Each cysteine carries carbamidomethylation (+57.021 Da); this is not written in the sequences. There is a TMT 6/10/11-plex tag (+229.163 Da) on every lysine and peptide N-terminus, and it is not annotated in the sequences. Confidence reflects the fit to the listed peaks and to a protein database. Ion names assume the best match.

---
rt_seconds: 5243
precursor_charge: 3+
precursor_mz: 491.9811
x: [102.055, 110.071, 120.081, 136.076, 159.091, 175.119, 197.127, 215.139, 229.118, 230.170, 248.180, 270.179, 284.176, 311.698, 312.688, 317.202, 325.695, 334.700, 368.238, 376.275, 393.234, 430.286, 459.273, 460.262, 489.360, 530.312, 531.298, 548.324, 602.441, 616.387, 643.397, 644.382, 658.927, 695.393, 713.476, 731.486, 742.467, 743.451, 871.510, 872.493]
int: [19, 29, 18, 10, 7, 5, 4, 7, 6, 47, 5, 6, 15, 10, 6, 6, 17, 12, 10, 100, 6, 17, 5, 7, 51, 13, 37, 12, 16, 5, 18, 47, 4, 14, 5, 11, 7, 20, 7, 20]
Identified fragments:
immonium E: 102.055
int(VE): 229.118
cleaved tag: 230.170
y(1): 376.275
b(2): 460.262
y(2): 489.360
b(3): 531.298
y(3): 602.441
a(4): 616.387
b(4): 644.382
y(4)-18: 713.476
y(4): 731.486
b(5): 743.451
b(6): 872.493
Match: Q[Deamidated]TALVELLK, probability 0.95
Elemental formula: C62[13C]8H122N12[15N]2O19; Calculated monoisotopic mass: 1472.9220 Da; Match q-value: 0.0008; Neutral mass: 1472.921 Da

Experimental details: In terms of species, the sample is from Canis lupus. Protease used: trypsin. Tandem mass spectra were obtained on Q Exactive.